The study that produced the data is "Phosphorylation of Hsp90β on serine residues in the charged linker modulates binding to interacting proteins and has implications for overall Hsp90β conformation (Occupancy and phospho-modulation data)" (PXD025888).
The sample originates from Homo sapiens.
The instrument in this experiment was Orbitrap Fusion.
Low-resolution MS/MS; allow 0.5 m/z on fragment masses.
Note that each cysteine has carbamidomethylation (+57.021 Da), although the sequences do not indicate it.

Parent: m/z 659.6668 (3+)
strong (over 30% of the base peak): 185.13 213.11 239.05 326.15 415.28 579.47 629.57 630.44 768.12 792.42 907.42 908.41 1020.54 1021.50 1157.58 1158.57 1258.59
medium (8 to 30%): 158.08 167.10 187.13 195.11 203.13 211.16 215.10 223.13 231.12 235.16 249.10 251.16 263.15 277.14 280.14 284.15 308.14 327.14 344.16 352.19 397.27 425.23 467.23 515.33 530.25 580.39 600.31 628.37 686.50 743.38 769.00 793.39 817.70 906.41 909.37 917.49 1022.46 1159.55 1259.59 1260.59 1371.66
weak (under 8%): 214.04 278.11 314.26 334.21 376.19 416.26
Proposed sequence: ETLVYLTHLDYVDTER(+10), very strong
Precursor error: +1.0 ppm; Intensity explained: 67%; Source protein: Exportin-1 (XPO1, O14980); Order taken from the database: E1-T2, Y11-V12
Annotated peaks: 167.10: y1-H2O | 185.13: y1 | 203.13: a2 | 213.11: b2-H2O | 231.12: b2 | 314.26: y2 | 326.15: b3-H2O | 344.16: b3 | 415.28: y3 | 416.26: y3 M+1 | 425.23: b4-H2O | 530.25: y4 | 579.47: y9^2 | 629.57: y10^2 or y5 | 686.50: y11^2 | 768.12: y12^2 | 792.42: y6 | 793.39: y6 M+1 | 817.70: y13^2 | 907.42: y7 | 908.41: y7 M+1 | 1020.54: y8 | 1021.50: y8 M+1 | 1157.58: y9 | 1158.57: y9 M+1 | 1258.59: y10 | 1259.59: y10 M+1 | 1371.66: y11